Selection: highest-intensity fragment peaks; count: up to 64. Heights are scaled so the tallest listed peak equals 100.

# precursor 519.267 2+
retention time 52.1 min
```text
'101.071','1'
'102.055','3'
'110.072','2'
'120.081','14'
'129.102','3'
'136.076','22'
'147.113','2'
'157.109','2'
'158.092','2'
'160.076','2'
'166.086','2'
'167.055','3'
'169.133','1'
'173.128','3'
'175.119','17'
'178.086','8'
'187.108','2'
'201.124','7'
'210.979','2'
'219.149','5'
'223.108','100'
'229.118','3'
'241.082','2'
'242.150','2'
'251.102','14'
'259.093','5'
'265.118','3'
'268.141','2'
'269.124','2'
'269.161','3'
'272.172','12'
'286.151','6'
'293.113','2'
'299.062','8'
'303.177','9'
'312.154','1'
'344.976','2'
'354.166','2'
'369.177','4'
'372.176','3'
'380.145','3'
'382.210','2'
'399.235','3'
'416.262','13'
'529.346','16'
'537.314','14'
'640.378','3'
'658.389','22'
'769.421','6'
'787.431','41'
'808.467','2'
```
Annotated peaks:
mz,ion
175.12,y1
303.18,y2
416.26,y3
529.35,y4
658.39,y5
787.43,y6
251.10,b2
380.15,b3
157.11,y1-18
158.09,y1-17
286.15,y2-17
399.24,y3-17
640.38,y5-18
769.42,y6-18
223.11,a2
241.08,int EE-18
242.15,int LQ
259.09,int EE
265.12,int YE-28
293.11,int YE
354.17,int EEL-18
372.18,int EEL
101.07,immonium Q
102.06,immonium E
136.08,immonium Y
Best hit: SYEELLQR, 99%
Intensity explained: 73%
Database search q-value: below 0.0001
Protein's organism: Homo sapiens
Cleavage: one end was not made by the enzyme
Order taken from the database: S1-Y2

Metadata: organism=Homo sapiens. Sample conditions: material: brain microvessels; extract: tryptic peptides (FASP). Protease for the digest: trypsin. These are HCD spectra acquired on Q Exactive HF.